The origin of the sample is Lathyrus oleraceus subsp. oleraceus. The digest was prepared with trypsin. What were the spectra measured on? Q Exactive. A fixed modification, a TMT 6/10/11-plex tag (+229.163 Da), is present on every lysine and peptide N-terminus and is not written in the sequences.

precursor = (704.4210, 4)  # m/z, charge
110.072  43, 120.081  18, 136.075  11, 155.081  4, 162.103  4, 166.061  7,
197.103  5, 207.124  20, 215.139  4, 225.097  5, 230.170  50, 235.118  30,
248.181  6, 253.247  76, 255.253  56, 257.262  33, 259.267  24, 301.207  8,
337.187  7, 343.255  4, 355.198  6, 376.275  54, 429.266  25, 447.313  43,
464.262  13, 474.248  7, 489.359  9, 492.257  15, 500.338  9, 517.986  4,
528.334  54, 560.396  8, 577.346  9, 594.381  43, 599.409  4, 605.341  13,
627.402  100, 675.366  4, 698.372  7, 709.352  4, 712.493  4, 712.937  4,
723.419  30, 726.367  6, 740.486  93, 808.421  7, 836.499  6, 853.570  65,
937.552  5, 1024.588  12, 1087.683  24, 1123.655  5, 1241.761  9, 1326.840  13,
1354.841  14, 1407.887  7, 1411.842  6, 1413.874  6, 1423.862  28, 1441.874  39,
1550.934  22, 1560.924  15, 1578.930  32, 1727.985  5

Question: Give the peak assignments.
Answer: 110.072 imm(H), 120.081 imm(F), 155.081 int(PG), 197.103 int(SH-CO), 207.124 int(PH-CO), 215.139 int(TL), 225.097 int(SH), 230.170 tag ion, 235.118 int(PH), 301.207 b1+, 355.198 int(PGLS), 376.275 y1+, 429.266 b2+, 447.313 y2+, 492.257 int(PGLSH), 500.338 a3+, 528.334 b3+, 594.381 y3+, 599.409 a4+, 605.341 int(PGLSHL), 627.402 b4+, 712.493 a5+, 723.419 y4+, 740.486 b5+, 853.570 b6+, 937.552 y6+, 1024.588 y7+, 1087.683 b8+, 1123.655 y8+, 1241.761 b10+, 1326.840 a11+, 1354.841 b11+, 1413.874 a12+, 1423.862 b12-H2O+, 1441.874 b12+, 1550.934 a13+, 1560.924 b13-H2O+, 1578.930 b13+, 1727.985 y14+

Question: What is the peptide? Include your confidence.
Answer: AQVVIIPHPGLSHLVSTLEFAK (prob. 0.99)

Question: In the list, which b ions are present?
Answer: b1, b2, b3, b4, b5, b6, b8, b10, b11, b12 and b13.

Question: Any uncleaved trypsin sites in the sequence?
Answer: The peptide contains none.

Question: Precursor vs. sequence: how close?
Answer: Compared with the calculated m/z (704.4216), the error amounts to -0.9 ppm.

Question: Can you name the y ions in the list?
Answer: y1, y2, y3, y4, y6, y7, y8 and y14.